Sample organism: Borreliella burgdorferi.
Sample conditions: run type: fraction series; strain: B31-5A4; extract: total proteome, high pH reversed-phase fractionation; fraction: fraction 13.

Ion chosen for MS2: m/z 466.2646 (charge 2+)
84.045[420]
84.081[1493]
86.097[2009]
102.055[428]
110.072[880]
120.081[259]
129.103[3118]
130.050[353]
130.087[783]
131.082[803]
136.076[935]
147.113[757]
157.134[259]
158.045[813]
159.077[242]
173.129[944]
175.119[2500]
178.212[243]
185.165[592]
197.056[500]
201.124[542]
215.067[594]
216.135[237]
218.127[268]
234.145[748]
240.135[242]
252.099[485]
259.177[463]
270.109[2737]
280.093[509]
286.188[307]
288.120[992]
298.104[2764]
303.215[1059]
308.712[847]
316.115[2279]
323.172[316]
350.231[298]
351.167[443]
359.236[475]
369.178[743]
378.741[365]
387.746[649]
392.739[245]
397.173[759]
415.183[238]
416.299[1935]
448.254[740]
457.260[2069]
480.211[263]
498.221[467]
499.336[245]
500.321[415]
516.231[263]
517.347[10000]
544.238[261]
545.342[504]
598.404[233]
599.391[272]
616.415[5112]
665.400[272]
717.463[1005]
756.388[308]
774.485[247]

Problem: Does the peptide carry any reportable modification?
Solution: Yes, it bears acetylation on the N-terminus and deamidation on N2.

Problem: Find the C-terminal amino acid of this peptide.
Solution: Arginine, symbol R.

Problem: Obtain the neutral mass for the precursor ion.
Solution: Mass (neutral) 930.515 Da, computed as (m/z − 1.00728) × 2.

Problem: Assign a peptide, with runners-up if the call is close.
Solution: {"(ac)-SN(deam)ASLIKR": "very high, 99%"}

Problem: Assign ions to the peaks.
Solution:
175.119,y1
303.215,y2
416.299,y3
616.415,y5
308.712,y5^2
130.050,b1
316.115,b3
516.231,b5
286.188,y2-17
598.404,y5-18
599.391,y5-17
392.739,y7-18^2
298.104,b3-18
498.221,b5-18
102.055,a1
288.120,a3
457.260,precursor-18^2
84.081,imm. K-17
86.097,imm. L/I

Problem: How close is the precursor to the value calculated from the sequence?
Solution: The expected m/z is 466.2640, making the error +1.3 ppm.